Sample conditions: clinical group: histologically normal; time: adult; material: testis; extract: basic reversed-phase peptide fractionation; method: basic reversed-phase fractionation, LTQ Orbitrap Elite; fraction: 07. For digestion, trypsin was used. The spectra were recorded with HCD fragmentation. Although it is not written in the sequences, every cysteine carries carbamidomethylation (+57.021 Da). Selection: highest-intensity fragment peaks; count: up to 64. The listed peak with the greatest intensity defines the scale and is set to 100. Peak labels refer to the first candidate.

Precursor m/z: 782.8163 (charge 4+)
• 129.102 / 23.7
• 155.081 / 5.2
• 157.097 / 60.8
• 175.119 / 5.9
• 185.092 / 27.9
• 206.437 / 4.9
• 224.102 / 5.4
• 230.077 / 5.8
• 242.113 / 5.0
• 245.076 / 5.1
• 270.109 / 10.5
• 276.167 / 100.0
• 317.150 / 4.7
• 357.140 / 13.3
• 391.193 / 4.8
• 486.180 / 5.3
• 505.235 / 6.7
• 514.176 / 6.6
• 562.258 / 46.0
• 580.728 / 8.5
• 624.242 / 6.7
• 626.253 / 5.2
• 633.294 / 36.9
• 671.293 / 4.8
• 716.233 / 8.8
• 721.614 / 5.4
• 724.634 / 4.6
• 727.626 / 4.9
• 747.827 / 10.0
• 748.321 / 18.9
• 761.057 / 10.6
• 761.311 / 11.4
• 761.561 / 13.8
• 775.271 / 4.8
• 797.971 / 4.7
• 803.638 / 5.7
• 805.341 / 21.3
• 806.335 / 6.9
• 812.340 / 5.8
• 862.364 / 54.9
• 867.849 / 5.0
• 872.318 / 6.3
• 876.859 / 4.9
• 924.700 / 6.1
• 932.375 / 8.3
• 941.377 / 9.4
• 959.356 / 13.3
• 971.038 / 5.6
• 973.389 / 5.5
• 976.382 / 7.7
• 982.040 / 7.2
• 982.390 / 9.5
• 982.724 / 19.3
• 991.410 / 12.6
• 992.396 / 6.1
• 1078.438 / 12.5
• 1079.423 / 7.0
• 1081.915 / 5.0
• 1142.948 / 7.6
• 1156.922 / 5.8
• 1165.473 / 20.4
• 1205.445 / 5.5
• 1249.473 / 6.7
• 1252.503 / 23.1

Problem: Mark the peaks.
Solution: internal PG (155.081), a2 (157.097), y1 (175.119), b2 (185.092), b3-H2O (224.102), internal ND (230.077), b3 (242.113), internal DE (245.076), internal PGD (270.109), y2 (276.167), y6^2 (317.150), b4 (357.140), y3 (391.193), b5 (486.180), y4 (505.235), internal PGDED (514.176), y5 (562.258), b11^2 (624.242), b16^3 (626.253), y6 (633.294), b7 (716.233), y15^2 (747.827), y7 (748.321), y28^4 (761.057), y28^4 M+1 (761.311), y28^4 M+2 (761.561), y8 (805.341), y16^2 (812.340), y9 (862.364), y17^2 (876.859), y25^3 (924.700), y18-H2O^2 (932.375), y18^2 (941.377), b9 (959.356), y10-H2O (973.389), b17^2 (982.390), y10 (991.410), y11 (1078.438), y12 (1165.473), y13 (1252.503)

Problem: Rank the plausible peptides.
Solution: SPGDEDDKDCKEEENKSSSEGGDAGNDTR
Reliability: 99%